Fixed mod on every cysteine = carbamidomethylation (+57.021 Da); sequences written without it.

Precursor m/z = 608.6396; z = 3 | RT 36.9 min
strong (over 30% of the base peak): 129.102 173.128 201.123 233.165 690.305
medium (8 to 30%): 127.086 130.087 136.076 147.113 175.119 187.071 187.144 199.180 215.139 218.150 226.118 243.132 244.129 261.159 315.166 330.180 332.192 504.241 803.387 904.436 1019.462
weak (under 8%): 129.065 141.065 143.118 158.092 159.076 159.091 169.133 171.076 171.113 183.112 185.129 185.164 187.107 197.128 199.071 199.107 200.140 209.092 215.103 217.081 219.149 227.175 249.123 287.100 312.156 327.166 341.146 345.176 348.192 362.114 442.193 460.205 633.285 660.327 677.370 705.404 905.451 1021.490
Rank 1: FLSLTDKDTLGEGDNAK
Match confidence: 0.99
Modifications: none; Molecular formula: C78H126N20O30; Theoretical neutral mass: 1822.8949 Da; Error: +1.1 ppm; Explained intensity: 66%; Cleavages seen: 11 of 16; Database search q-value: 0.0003; Observed mass: 1822.897 Da; Order not fixed by the main ion series: F1-L2, L4-K7, G13-D14
Fragment annotation:
147.113 y1
218.150 y2
332.192 y3
504.241 y5
633.285 y6
690.305 y7
803.387 y8
904.436 y9
1019.462 y10
261.159 b2
348.192 b3
129.102 y1-H2O
130.087 y1-NH3
200.140 y2-H2O
201.123 y2-NH3
315.166 y3-NH3
330.180 b3-H2O
233.165 a2
143.118 internal-LG-CO
159.076 internal-GE-CO
171.113 internal-LG
187.071 internal-GE
187.144 internal-LT-CO
197.128 internal-LT-H2O
199.071 internal-TD-H2O
215.139 internal-LT
217.081 internal-TD
244.129 internal-DK
287.100 internal-GDN
327.166 internal-TDK-H2O
345.176 internal-TDK
460.205 internal-TDKD

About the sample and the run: Protease used: trypsin. The experiment used HCD for fragmentation.